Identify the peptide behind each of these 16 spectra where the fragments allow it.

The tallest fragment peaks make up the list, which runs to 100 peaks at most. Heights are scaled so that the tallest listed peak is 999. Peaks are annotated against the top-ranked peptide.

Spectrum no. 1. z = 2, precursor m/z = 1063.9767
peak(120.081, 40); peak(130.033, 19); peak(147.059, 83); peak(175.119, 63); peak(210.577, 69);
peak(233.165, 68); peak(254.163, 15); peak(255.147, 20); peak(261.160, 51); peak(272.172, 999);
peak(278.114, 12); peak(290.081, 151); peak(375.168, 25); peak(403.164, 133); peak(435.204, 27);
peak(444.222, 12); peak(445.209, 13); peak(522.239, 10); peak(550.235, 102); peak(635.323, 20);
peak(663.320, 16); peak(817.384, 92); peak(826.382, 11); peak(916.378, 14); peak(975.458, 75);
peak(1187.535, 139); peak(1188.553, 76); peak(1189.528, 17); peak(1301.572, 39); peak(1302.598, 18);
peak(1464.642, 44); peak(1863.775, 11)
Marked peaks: 175.119 is y_1, 272.172 is y_2, 444.222 is y_4, 817.384 is y_7, 975.458 is y_9, 1187.535 is y_11, 1301.572 is y_12, 1464.642 is y_13, 261.160 is b_2, 435.204 is b_3, 550.235 is b_4, 663.320 is b_5, 826.382 is b_6, 254.163 is y_2-H2O, 255.147 is y_2-NH3, 233.165 is a_2, 522.239 is a_4, 635.323 is a_5, 278.114 is internal YN, 290.081 is internal C[+71.0371]D, 375.168 is internal YNP, 403.164 is internal IC[+71.0371]D, 120.081 is immonium F
Best match: FIC[+71.0371]DIYNPDGTPFEGDPR 0.90

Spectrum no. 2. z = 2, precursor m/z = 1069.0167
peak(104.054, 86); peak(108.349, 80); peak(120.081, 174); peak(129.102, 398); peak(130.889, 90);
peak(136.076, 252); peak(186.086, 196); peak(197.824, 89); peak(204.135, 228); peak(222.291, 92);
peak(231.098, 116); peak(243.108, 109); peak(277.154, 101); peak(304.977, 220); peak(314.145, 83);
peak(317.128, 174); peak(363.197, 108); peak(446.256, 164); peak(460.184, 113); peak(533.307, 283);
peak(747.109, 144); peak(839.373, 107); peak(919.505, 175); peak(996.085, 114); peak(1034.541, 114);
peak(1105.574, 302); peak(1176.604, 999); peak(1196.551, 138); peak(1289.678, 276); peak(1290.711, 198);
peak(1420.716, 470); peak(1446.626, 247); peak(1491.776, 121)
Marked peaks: 363.197 is y_3, 533.307 is y_5, 919.505 is y_9, 1034.541 is y_10, 1105.574 is y_11, 1176.604 is y_12, 1289.678 is y_13, 1420.716 is y_14, 1491.776 is y_15, 186.086 is b_2, 317.128 is b_3, 104.054 is immonium M
Best match: NAMGASNAMIAADMALAGITSR 0.99

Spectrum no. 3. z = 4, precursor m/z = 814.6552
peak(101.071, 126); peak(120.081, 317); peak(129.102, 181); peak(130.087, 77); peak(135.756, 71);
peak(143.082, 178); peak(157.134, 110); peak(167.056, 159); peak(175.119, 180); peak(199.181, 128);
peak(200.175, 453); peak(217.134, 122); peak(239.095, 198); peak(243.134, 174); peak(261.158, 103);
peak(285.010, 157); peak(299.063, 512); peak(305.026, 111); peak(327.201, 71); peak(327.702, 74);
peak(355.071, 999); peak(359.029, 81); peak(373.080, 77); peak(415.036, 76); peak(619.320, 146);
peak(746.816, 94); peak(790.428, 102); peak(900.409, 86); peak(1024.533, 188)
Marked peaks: 175.119 is y_1, 790.428 is y_7, 1024.533 is y_9, 143.082 is b_2, 900.409 is b_8, 101.071 is immonium Q, 120.081 is immonium F
Best match: AAEEKNEQPFFLILDELEDPHNLGSIMR 0.60

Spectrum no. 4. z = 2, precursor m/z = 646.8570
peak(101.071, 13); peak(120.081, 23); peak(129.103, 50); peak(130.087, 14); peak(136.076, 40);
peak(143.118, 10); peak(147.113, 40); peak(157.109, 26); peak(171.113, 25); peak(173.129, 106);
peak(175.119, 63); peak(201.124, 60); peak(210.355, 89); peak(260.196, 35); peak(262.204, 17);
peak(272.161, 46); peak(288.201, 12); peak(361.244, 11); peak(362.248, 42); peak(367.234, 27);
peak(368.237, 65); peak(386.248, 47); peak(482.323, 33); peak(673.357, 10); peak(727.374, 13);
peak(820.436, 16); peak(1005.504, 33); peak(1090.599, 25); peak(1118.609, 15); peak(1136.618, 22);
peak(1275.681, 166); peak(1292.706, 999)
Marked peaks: 175.119 is y_1, 288.201 is y_2, 1136.618 is y_10, 673.357 is b_6, 820.436 is b_7, 1005.504 is b_9, 1118.609 is b_10, 157.109 is y_1-H2O, 1090.599 is a_10, 1292.706 is precursor, 101.071 is immonium Q, 120.081 is immonium F
Best match: RTSLSQFANIR 0.90

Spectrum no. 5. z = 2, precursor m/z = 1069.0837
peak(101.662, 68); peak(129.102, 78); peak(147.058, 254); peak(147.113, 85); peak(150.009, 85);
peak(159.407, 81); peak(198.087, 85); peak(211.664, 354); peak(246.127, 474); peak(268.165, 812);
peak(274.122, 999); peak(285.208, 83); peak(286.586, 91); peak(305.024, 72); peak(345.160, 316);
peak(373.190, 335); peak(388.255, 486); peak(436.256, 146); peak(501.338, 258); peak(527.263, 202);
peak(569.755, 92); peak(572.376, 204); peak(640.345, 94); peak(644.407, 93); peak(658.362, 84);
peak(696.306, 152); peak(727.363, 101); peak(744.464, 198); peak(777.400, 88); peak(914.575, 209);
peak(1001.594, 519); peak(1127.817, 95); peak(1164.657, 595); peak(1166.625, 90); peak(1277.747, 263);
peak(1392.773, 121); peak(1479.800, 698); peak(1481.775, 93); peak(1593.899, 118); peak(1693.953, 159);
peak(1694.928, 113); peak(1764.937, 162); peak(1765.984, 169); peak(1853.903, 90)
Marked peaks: 147.113 is y_1, 388.255 is y_4, 501.338 is y_5, 572.376 is y_6, 744.464 is y_8, 914.575 is y_10, 1001.594 is y_11, 1164.657 is y_12, 1277.747 is y_13, 1392.773 is y_14, 1479.800 is y_15, 1693.953 is y_17, 274.122 is b_2, 373.190 is b_3, 658.362 is b_6, 129.102 is y_1-H2O, 527.263 is b_5-H2O, 640.345 is b_6-H2O, 246.127 is a_2, 345.160 is internal C[+71.0371]VA
Best match: VC[+71.0371]VATLSDIYSGITAAIGALK 0.90

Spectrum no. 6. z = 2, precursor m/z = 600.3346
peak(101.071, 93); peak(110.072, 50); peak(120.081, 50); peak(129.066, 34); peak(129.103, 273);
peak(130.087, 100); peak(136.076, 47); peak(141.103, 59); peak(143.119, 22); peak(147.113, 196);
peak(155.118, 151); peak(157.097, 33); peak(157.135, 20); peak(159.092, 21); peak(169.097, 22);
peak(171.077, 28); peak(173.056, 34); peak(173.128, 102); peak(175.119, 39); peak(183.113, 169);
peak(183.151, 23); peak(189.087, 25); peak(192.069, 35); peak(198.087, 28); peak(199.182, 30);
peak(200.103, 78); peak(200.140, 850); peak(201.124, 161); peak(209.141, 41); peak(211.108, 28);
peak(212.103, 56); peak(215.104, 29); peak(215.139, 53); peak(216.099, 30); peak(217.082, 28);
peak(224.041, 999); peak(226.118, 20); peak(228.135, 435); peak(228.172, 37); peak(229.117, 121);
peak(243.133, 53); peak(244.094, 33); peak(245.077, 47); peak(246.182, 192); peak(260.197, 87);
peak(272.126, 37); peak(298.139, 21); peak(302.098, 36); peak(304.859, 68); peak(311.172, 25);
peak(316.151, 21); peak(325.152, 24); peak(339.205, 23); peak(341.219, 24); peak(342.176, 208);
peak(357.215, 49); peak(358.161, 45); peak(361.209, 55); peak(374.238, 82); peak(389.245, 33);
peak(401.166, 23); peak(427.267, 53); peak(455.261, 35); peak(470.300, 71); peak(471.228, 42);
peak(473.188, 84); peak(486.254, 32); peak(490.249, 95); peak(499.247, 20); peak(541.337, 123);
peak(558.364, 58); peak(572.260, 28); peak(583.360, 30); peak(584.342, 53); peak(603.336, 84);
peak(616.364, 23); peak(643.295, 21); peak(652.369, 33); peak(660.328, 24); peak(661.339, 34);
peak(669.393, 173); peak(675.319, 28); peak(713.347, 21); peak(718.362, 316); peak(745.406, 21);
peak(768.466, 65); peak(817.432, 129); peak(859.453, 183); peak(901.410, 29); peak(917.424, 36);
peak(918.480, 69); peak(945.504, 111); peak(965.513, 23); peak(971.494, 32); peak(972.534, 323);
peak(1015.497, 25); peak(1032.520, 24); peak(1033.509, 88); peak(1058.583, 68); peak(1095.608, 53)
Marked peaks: 147.113 is y_1, 260.197 is y_2, 616.364 is y_5, 745.406 is y_6, 859.453 is y_7, 972.534 is y_8, 228.135 is b_2, 341.219 is b_3, 455.261 is b_4, 129.103 is y_1-H2O, 130.087 is y_1-NH3, 211.108 is b_2-NH3, 200.140 is a_2, 427.267 is a_4
Best match: NIINENLEIK 0.99

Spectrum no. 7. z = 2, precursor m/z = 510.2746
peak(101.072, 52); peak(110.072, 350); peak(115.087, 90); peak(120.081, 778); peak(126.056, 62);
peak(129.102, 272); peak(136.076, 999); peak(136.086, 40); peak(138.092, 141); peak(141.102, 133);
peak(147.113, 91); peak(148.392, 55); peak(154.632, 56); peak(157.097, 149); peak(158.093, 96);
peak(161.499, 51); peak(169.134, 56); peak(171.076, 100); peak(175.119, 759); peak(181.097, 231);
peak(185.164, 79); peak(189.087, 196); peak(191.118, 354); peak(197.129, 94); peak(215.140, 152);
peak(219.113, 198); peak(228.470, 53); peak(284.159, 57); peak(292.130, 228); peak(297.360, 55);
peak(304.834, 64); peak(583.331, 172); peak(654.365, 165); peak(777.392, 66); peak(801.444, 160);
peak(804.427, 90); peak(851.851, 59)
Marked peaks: 175.119 is y_1, 583.331 is y_5, 654.365 is y_6, 801.444 is y_7, 219.113 is b_2, 158.093 is y_1-NH3, 191.118 is a_2, 110.072 is immonium H, 120.081 is immonium F
Best match: AFFATAVHR 0.98

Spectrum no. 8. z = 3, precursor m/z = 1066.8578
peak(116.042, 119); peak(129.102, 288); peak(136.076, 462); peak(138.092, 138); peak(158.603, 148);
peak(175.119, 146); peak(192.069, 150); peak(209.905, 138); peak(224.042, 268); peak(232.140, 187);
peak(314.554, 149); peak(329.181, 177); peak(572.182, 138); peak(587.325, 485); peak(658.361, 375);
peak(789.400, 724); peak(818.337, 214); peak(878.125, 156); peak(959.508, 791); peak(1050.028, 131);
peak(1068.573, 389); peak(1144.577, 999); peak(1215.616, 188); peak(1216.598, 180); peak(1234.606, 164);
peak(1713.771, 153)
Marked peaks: 175.119 is y_1, 232.140 is y_2, 587.325 is y_6, 658.361 is y_7, 789.400 is y_8, 959.508 is y_10, 1144.577 is y_12, 1215.616 is y_13, 329.181 is b_3, 136.076 is immonium Y
Best match: ITNLYTAGQINGTSGYEEAAGQGIMAGINAGR 0.90

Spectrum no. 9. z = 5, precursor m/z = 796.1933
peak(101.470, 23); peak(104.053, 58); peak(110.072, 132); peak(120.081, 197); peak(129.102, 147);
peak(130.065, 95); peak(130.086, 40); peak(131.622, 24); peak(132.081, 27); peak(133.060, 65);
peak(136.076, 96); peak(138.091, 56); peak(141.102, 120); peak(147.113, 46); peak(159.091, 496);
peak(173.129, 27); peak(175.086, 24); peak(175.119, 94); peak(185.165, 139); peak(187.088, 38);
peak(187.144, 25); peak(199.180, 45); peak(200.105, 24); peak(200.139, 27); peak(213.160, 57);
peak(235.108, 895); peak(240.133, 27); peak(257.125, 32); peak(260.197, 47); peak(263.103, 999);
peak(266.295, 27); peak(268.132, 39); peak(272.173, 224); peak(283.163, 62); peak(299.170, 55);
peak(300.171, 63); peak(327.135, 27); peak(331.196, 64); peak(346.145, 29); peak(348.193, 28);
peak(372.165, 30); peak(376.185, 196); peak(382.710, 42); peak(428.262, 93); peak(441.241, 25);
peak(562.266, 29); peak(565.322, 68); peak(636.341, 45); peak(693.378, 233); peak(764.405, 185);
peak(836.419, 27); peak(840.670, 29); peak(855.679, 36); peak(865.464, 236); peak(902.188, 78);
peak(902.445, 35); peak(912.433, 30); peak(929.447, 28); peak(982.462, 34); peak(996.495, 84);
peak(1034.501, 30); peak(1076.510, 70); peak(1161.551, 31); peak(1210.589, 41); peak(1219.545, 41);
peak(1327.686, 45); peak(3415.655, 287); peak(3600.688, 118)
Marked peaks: 175.119 is y_1, 272.173 is y_2, 428.262 is y_4, 565.322 is y_5, 283.163 is y_5++, 693.378 is y_7, 764.405 is y_8, 382.710 is y_8++, 865.464 is y_9, 996.495 is y_10, 1210.589 is y_12, 3415.655 is y_35, 263.103 is b_2, 376.185 is b_3, 562.266 is b_4, 235.108 is a_2, 348.193 is a_3, 200.105 is internal AGA, 299.170 is internal GGAL, 300.171 is internal LW, 346.145 is internal DVM, 372.165 is internal WGGA, 104.053 is immonium M, 110.072 is immonium H, 120.081 is immonium F, 159.091 is immonium W
Best match: DFLWGGALAAHQFEGGWNQGGKGPSVVDVMTAGAHGVPR 0.90

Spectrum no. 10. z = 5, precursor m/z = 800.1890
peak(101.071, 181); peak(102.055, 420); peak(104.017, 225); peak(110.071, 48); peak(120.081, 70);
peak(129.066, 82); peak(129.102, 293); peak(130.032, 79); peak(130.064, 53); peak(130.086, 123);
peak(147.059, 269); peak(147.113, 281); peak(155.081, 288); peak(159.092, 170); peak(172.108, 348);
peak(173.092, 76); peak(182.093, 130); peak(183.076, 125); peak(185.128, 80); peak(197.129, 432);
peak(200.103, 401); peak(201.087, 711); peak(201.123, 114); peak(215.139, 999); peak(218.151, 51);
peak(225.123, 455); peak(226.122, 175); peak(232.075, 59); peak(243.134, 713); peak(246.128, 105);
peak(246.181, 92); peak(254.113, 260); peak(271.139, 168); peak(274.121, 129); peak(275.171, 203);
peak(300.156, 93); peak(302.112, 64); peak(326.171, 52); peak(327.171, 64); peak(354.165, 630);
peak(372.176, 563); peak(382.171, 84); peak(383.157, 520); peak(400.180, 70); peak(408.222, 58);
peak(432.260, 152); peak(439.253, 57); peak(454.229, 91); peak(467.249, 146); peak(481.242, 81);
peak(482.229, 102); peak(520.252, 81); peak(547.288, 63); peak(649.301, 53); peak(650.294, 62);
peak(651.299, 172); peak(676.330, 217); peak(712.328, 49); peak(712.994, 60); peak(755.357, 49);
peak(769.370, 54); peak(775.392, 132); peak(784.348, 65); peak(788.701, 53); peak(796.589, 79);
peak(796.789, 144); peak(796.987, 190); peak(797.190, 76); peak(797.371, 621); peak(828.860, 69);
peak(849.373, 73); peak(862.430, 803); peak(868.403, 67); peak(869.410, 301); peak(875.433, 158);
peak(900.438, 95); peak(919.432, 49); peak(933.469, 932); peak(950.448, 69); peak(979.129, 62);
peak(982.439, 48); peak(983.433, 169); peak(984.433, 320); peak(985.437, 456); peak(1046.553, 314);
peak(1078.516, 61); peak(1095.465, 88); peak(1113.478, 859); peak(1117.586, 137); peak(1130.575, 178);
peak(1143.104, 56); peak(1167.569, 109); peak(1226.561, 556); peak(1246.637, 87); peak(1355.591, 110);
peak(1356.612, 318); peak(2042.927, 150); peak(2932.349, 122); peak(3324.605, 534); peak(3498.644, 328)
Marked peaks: 147.113 is y_1, 246.181 is y_2, 432.260 is y_3, 547.288 is y_4, 676.330 is y_5, 775.392 is y_6, 862.430 is y_7, 933.469 is y_8, 1046.553 is y_9, 1117.586 is y_10, 1246.637 is y_11, 3324.605 is y_33, 3498.644 is y_34, 200.103 is b_2, 271.139 is b_3, 400.180 is b_4, 129.102 is y_1-H2O, 130.086 is y_1-NH3, 182.093 is b_2-H2O, 183.076 is b_2-NH3, 254.113 is b_3-NH3, 382.171 is b_4-H2O, 383.157 is b_4-NH3, 481.242 is b_5-H2O, 482.229 is b_5-NH3, 784.348 is b_17-H2O++, 101.071 is a_1, 172.108 is a_2, 796.589 is precursor-H2O^5, 796.789 is precursor-NH3^5, 300.156 is internal AEV, 354.165 is internal LEE-H2O, 372.176 is internal LEE, 102.055 is immonium E, 159.092 is immonium W, 796.987 is precursor-NH3^5 13C, 797.190 is precursor-NH3^5 13C2
Best match: QAAEVC[+71.0371]GGGGGGRPDMAQAGGKQPEKLEEALASVEDWVK 0.90

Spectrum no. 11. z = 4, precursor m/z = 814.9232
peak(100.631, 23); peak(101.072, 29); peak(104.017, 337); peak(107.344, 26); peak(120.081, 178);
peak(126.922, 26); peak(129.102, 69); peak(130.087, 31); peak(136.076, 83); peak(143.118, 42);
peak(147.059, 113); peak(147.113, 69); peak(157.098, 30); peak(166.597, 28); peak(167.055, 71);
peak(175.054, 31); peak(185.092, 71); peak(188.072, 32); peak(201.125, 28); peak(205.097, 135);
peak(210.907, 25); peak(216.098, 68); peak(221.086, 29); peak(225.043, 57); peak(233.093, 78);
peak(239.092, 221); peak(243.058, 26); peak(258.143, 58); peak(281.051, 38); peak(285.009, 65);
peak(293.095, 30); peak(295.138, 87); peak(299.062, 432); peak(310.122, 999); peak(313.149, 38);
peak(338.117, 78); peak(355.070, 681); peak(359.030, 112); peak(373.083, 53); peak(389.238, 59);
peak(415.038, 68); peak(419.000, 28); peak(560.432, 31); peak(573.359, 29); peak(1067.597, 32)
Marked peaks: 147.113 is y_1, 389.238 is y_3, 573.359 is y_5, 338.117 is b_2, 129.102 is y_1-H2O, 130.087 is y_1-NH3, 258.143 is y_2-H2O, 147.059 is a_1, 310.122 is a_2, 295.138 is internal PSQ-H2O, 313.149 is internal PSQ, 101.072 is immonium Q, 120.081 is immonium F, 136.076 is immonium Y
Best match: C[+71.0371]YPSQTNFVLIDFKRPADELFQALLEK 0.60

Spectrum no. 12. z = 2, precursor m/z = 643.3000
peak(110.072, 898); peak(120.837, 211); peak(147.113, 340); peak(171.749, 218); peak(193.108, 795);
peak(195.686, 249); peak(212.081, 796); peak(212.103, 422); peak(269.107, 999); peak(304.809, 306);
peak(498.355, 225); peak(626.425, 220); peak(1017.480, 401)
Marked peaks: 147.113 is y_1, 1017.480 is y_9, 269.107 is b_2, 110.072 is immonium H
Best match: HMHGFGSHTFK 0.60

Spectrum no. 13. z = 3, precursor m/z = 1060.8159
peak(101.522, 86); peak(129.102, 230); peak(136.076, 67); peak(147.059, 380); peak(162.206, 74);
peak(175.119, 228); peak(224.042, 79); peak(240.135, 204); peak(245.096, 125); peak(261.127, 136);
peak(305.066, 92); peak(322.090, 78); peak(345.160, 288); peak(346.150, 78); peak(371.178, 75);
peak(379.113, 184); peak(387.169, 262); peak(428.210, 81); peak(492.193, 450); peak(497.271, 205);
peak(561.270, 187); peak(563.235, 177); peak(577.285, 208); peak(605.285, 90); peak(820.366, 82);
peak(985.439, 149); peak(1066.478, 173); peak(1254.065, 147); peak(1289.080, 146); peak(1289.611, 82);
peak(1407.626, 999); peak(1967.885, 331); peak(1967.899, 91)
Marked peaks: 175.119 is y_1, 820.366 is y_7, 1407.626 is y_12, 1967.885 is y_17, 345.160 is b_3, 492.193 is b_4, 605.285 is b_5, 577.285 is a_5, 245.096 is internal PM[+15.9949], 261.127 is internal M[+15.9949]I, 322.090 is internal C[+71.0371]M[+15.9949], 379.113 is internal GC[+71.0371]M[+15.9949], 561.270 is internal PM[+15.9949]TSK, 136.076 is immonium Y
Best match: IGC[+71.0371]M[+15.9949]IAATTTYPM[+15.9949]TSKPEDVFAAMENER 0.90

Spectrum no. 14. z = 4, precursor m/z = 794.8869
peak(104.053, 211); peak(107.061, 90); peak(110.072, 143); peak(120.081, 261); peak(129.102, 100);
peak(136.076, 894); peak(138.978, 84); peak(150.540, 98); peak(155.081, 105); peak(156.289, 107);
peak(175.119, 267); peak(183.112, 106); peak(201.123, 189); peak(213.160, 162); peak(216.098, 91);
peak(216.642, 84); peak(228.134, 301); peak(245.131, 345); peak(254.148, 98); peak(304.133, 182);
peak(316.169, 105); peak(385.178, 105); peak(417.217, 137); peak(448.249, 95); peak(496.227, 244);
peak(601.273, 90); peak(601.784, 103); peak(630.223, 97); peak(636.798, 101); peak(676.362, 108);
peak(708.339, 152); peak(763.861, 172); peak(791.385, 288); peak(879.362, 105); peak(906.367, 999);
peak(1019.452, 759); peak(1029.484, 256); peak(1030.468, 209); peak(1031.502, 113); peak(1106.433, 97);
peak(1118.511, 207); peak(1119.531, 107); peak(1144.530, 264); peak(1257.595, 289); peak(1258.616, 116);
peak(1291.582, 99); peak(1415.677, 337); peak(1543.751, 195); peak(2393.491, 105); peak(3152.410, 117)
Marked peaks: 175.119 is y_1, 448.249 is y_4, 676.362 is y_6, 791.385 is y_7, 1029.484 is y_9, 1144.530 is y_10, 1257.595 is y_11, 1415.677 is y_13, 708.339 is y_13++, 1543.751 is y_14, 906.367 is b_7, 1019.452 is b_8, 1118.511 is b_9, 763.861 is y_14-NH3++, 601.273 is b_10-H2O++, 601.784 is b_10-NH3++, 636.798 is b_11-H2O++, 183.112 is internal VT-H2O, 201.123 is internal VT, 213.160 is internal IV, 216.098 is internal QS, 228.134 is internal VQ, 245.131 is internal ML, 304.133 is internal TAM, 316.169 is internal AML, 417.217 is internal TAML, 104.053 is immonium M, 110.072 is immonium H, 136.076 is immonium Y
Best match: NNDRENYIVTAMLVQSALDTHDEVTTAR 0.90

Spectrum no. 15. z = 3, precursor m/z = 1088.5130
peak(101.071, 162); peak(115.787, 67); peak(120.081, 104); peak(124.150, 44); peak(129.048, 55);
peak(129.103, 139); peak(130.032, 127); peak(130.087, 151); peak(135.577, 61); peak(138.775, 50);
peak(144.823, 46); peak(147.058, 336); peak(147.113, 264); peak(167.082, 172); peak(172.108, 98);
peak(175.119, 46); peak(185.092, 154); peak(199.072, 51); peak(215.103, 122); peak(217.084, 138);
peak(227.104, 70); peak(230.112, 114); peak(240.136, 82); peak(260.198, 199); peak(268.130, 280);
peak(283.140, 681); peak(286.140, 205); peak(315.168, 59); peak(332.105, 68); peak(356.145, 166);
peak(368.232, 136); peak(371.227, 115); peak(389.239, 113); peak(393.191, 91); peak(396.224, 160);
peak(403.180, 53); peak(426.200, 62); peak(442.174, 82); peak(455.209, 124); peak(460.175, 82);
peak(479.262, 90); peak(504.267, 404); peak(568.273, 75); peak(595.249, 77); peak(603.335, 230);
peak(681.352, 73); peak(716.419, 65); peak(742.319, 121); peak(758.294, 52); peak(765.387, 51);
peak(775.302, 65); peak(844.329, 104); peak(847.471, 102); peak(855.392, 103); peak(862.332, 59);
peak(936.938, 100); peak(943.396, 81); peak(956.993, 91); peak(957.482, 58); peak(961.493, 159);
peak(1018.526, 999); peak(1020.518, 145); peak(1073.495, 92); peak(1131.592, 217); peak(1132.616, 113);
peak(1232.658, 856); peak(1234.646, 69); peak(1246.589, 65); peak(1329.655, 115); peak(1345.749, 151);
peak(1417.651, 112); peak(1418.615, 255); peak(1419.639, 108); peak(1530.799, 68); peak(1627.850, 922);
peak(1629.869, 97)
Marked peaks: 147.113 is y_1, 260.198 is y_2, 389.239 is y_3, 504.267 is y_4, 603.335 is y_5, 716.419 is y_6, 847.471 is y_7, 961.493 is y_8, 1018.526 is y_9, 1131.592 is y_10, 1232.658 is y_11, 1345.749 is y_12, 1530.799 is y_14, 1627.850 is y_15, 956.993 is y_18++, 215.103 is b_2, 775.302 is b_7, 862.332 is b_8, 129.103 is y_1-H2O, 130.087 is y_1-NH3, 371.227 is y_3-H2O, 426.200 is b_4-H2O, 758.294 is b_7-NH3, 844.329 is b_8-H2O, 943.396 is b_9-H2O, 167.082 is internal PS-H2O, 185.092 is internal PS, 199.072 is internal DT-H2O, 217.084 is internal DT, 230.112 is internal TQ, 268.130 is internal PST-H2O, 283.140 is internal PGQ, 286.140 is internal PST, 396.224 is internal PGQL, 403.180 is internal SVDT, 568.273 is internal PSTPGQ, 101.071 is immonium Q
Best match: VDTQSDESVDTC[+71.0371]PSTPGQLTLGNMLVDELK 0.90

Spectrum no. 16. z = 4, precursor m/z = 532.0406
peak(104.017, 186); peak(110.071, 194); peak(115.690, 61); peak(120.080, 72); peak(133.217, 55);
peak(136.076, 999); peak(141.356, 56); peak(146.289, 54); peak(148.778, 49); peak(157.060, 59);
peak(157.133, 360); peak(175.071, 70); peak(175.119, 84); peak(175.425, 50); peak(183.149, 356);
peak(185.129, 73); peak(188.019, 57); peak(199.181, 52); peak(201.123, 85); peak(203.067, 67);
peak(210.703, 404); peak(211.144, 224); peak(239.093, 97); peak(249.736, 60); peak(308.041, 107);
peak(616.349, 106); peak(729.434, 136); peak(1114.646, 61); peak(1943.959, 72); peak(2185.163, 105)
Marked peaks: 175.119 is y_1, 616.349 is y_6, 729.434 is y_7, 203.067 is b_2, 175.071 is a_2, 110.071 is immonium H, 136.076 is immonium Y
Best match: SDYPLLSEAGLHLLQAGGKR 0.60

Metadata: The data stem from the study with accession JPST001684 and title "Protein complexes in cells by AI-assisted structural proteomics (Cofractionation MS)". Taxonomy: Bacillus subtilis subsp. subtilis str. 168. Digestion was done with trypsin. Data acquired on Q Exactive.